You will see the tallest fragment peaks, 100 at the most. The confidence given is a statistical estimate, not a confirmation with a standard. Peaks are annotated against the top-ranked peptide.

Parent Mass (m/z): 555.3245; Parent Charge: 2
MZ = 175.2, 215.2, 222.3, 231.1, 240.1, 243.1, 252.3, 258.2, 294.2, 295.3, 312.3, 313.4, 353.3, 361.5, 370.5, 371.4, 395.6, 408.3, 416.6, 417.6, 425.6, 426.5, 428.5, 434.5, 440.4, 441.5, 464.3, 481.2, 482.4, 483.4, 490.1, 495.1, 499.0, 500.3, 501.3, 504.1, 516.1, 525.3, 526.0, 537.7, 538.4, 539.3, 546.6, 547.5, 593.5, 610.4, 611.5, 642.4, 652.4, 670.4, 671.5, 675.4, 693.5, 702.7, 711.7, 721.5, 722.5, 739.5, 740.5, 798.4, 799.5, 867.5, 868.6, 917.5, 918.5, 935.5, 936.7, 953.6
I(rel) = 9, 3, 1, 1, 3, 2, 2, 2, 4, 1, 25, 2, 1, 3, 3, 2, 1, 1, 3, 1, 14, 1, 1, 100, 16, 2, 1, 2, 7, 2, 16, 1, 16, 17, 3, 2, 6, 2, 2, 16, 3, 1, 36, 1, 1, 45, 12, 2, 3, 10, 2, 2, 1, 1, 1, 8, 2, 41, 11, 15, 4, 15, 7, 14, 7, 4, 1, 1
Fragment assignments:
y1 175.2
y2 312.3
y3 440.4
y5 610.4
y6 739.5
y6++ 370.5
y7 867.5
y7++ 434.5
y8++ 499.0
b2 243.1
b4 500.3
b6 670.4
b7 798.4
b8 935.5
y2-H2O 294.2
y6-H2O 721.5
b4-H2O 482.4
b6-H2O 652.4
b8-H2O 917.5
a2 215.2
precursor-H2O++ 546.6
y3 isotope 441.5
b4-H2O isotope 483.4
b4 isotope 501.3
y5 isotope 611.5
b6 isotope 671.5
y6 isotope 740.5
b7 isotope 799.5
y7 isotope 868.6
b8 isotope 936.7
Best candidate: LEKEGLKHR
How sure: confident, 99%
PTMs: none | Calculated mass: 1108.6353 Da | Cleavages seen: 7 of 8 | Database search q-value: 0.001 | Residues the ladder does not order: G5-L6

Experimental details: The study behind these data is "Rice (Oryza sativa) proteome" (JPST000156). The material is from Oryza sativa. The sample was digested using trypsin. The mass spectrometer used for acquisition was LTQ Orbitrap. The fragment scans are low resolution (about ±0.5 m/z).